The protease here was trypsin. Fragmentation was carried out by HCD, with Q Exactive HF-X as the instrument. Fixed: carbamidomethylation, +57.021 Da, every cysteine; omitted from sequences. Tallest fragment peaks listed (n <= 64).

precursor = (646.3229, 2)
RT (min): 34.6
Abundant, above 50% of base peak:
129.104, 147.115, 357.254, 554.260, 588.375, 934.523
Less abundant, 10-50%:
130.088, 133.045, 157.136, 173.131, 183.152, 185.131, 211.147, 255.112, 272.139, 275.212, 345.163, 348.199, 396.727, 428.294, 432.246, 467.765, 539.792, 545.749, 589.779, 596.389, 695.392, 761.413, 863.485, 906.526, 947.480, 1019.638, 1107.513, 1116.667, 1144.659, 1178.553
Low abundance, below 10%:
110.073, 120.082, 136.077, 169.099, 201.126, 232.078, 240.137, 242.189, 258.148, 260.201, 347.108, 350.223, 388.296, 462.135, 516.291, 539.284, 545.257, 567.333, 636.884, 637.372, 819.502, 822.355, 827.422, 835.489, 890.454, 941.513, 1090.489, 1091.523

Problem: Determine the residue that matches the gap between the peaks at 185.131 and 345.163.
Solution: Difference 160.032, in line with cysteine (C) with carbamidomethylation (residue mass 160.031).

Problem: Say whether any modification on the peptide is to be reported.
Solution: No, there is none to report.

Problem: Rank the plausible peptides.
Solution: IACGEDEELKK
Estimated probability: 99%

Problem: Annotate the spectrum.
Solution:
129.104  y1-H2O
130.088  y1-NH3
133.045  immonium C(cam)
147.115  y1
157.136  a2
185.131  b2
275.212  y2
345.163  b3
347.108  CGE internal
388.296  y3
462.135  CGED internal
545.257  y9-H2O++
545.749  y9-NH3++
554.260  y9++
589.779  y10++
761.413  y6
890.454  y7
947.480  y8
1090.489  y9-NH3
1107.513  y9
1178.553  y10

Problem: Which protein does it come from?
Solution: UDP-N-acetylmuramate--L-alanine ligase (murC, A0AAW9K8G0, Carnobacterium maltaromaticum), residues 204 to 214.

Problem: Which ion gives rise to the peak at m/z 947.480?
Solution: Ion y8 is the peak at m/z 947.480: the last 8 residues (GEDEELKK), charge 1+.

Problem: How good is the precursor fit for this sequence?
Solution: The m/z should be 646.3136 in theory, so the error is +14.5 ppm.

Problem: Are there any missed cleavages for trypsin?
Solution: After K10; 1 in total.